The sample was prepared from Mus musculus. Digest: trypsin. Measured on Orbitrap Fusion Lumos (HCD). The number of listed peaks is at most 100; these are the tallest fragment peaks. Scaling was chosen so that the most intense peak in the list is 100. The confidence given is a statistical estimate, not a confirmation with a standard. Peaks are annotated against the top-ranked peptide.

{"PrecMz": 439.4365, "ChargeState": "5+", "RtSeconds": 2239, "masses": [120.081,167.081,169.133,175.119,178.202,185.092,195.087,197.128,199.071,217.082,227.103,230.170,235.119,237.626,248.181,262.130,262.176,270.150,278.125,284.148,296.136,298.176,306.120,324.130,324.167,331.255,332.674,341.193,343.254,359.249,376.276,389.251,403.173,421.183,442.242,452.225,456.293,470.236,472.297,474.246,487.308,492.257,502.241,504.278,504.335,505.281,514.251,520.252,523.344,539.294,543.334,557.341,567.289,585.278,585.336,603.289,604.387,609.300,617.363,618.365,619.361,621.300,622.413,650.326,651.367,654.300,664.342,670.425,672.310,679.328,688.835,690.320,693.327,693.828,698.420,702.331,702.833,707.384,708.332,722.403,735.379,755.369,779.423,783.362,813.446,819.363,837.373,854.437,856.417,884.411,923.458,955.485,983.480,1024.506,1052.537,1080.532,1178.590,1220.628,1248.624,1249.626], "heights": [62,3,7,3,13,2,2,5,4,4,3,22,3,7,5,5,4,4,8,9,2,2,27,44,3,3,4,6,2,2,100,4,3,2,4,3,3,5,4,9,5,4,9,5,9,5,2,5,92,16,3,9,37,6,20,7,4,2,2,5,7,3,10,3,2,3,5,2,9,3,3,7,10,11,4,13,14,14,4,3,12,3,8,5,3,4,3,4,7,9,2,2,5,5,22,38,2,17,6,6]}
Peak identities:
120.08  imm. F
167.08  int. PS-H2O
169.13  int. PV-CO
185.09  int. PS
195.09  int. GH
197.13  int. PV
199.07  int. SE-H2O
217.08  int. SE
227.10  int. EP
230.17  intact tag
235.12  int. HP
262.18  y2^2
296.14  a3
298.18  int. PVT
306.12  b3-H2O
324.13  b3
341.19  int. PSR
359.25  y1-NH3
376.28  y1
403.17  b4-H2O
421.18  b4
470.24  int. EPSR
492.26  a5
502.24  b5-H2O
514.25  int. PVTSE
520.25  b5
523.34  y2
567.29  int. PSRPE
603.29  b6-H2O
621.30  b6
622.41  y3
664.34  int. PSRPEP
690.32  b7-H2O
693.33  b13-H2O^2
693.83  b13-H2O^2 M+1
702.33  b13^2
702.83  b13^2 M+1
708.33  b7
819.36  b8-H2O
837.37  b8
Sequence: EGHPVTSEPSRPEPAVFK[+229.1629] - 0.99
Elemental formula: C95[13C]4H154N25[15N]O30
Monoisotopic mass: 2192.1429 Da
Observed mass: 2192.146 Da
Residues whose order the peaks leave open: E1-H3, P9-E13, P14-A15